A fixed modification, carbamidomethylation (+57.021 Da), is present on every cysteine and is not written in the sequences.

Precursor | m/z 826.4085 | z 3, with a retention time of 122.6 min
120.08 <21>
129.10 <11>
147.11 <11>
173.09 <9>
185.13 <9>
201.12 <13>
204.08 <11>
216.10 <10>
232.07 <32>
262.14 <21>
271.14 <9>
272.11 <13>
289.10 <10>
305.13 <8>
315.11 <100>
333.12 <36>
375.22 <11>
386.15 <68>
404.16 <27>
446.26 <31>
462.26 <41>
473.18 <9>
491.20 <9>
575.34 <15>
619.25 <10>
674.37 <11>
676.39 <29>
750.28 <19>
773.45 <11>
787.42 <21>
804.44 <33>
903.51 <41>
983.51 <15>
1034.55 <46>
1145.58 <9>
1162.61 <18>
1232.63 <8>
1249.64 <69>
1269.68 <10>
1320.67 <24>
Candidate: ALFCGVTCALDPDGNLVLDPTTK [0.90]
Elemental formula: C107H173N27O36S2
Theoretical neutral mass: 2476.1978 Da
Precursor error: +2.4 ppm
Explained intensity: 13%
Backbone bonds with an ion: 6 of 22
Stretches of unproven order: A1-L2, F3-D11, P12-L16, L18-D19, P20-T22
Assignments: 446.26 is y4, 120.08 is imm(F), 773.45 is y7, 147.11 is y1, 129.10 is y1-H2O, 674.37 is y6, 1269.68 is y12, 185.13 is b2

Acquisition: The sample was obtained from Rattus norvegicus. Protein cleavage by trypsin. Source instrument: Q Exactive.